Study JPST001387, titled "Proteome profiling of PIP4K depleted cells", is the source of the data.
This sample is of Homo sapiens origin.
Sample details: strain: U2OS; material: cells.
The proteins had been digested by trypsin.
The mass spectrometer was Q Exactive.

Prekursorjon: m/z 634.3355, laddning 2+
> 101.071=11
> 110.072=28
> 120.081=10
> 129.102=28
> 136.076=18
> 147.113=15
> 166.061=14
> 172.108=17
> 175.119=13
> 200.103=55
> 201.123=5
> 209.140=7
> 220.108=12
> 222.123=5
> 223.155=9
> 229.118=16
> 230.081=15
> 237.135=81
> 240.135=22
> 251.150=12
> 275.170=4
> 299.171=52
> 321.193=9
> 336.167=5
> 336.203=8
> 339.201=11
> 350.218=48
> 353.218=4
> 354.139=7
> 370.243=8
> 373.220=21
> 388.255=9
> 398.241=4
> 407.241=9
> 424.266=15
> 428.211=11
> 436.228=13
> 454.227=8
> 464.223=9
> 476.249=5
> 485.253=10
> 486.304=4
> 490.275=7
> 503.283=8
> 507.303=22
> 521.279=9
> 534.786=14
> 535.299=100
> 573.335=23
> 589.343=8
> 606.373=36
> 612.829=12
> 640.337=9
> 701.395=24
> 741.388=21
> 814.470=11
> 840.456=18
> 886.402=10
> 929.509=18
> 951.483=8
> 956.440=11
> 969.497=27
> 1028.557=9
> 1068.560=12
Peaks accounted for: 147.113 is y1 +K; 275.170 is y2 +Q; 388.255 is y3 +L; 503.283 is y4 +D; 640.337 is y5 +H; 741.388 is y6 +T; 840.456 is y7 +V; 969.497 is y8 +E; 485.253 is y8++; 1068.560 is y9 +V; 534.786 is y9++; 200.103 is b2 +[+43.0058]-GV; 299.171 is b3 +V; 428.211 is b4 +E; 129.102 is y1-H2O; 370.243 is y3-H2O; 951.483 is y8-H2O; 476.249 is y8-H2O++; 172.108 is a2; 354.139 is internal THD; 101.071 is immonium Q; 110.072 is immonium H
Best hit: [+43.0058]-GVVEVTHDLQK
Match probability: 80%
Lower-ranked matches: -
Measured neutral mass: 1266.656 Da